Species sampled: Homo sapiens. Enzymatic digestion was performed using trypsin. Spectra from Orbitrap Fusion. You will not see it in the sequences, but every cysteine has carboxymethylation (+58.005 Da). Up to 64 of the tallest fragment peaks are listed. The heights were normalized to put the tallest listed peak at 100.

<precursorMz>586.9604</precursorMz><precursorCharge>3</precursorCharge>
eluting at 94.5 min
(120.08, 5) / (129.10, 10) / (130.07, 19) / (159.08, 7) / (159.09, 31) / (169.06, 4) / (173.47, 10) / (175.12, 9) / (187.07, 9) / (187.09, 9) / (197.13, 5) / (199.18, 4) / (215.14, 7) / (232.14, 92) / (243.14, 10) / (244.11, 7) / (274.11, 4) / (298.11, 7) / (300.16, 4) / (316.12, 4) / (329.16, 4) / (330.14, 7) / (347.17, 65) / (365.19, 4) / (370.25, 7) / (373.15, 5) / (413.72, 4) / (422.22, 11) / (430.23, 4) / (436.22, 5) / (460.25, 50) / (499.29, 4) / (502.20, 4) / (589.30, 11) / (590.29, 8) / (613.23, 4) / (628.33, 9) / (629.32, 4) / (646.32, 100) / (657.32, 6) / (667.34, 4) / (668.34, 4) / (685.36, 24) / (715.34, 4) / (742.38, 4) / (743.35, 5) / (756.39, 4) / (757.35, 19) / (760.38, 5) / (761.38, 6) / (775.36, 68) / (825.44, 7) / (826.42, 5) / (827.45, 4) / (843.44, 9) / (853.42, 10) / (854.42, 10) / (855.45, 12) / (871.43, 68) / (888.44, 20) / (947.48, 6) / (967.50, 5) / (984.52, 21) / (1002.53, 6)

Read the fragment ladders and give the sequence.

The uncharged mass of the precursor at m/z 586.9604 (3+) is 1757.859 Da.

The y ladder begins at 19.018 (water plus a proton) and is read from the C-terminus:
y1 175.12: +156.10 = R
y2 232.14: +57.02 = G
y3 347.17: +115.03 = a gap consistent with D
y4 460.25: +113.08 = L/I
y5 589.30: +129.05 = E
y6 646.32: +57.02 = G
y7 775.36: +129.04 = E
y8 888.44: +113.08 = L/I
From the last y ion to the intact peptide (MH+): 870.43 = unidentified residues

b series | from N-terminus | start H+ (1.007):
b? 370.25: +369.24 = unidentified residues
b? 499.29: +129.04 = E
b? 628.33: +129.04 = E
b? 685.36: +57.03 = G
b? 871.43: +186.07 = W
b? 984.52: +113.09 = L/I

Reading, N- to C-terminus: <369.24>EEGWLEGEL<115.03>GR (unresolved stretches are given as masses). Mass does not tell L from I, so L stands for either.

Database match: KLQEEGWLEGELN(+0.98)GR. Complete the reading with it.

KLQ weighs 369.238, for the gap of 369.24.
N(+0.98) weighs 115.027, for the gap of 115.03.
The whole peptide comes to 1757.858 Da, against 1757.859 measured.

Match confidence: 0.99
Explained peaks:
159.08  int. EG-CO
159.09  imm(W)
169.06  int. EG-H2O
175.12  y(1)
187.07  int. EG
215.14  int. LE-CO
232.14  y(2)
243.14  int. LE
244.11  int. GW
298.11  int. EEG-H2O
300.16  int. LEG
316.12  int. EEG
329.16  y(3)-H2O
330.14  y(3)-NH3
347.17  y(3)
370.25  b(3)
373.15  int. EGW
436.22  b(7)++
460.25  y(4)
499.29  b(4)
502.20  int. EEGW
589.30  y(5)
628.33  b(5)
646.32  y(6)
667.34  b(6)-H2O
685.36  b(6)
757.35  y(7)-H2O
775.36  y(7)
843.44  a(7)
853.42  b(7)-H2O
854.42  b(7)-NH3
871.43  b(7)
888.44  y(8)
967.50  b(8)-NH3
984.52  b(8)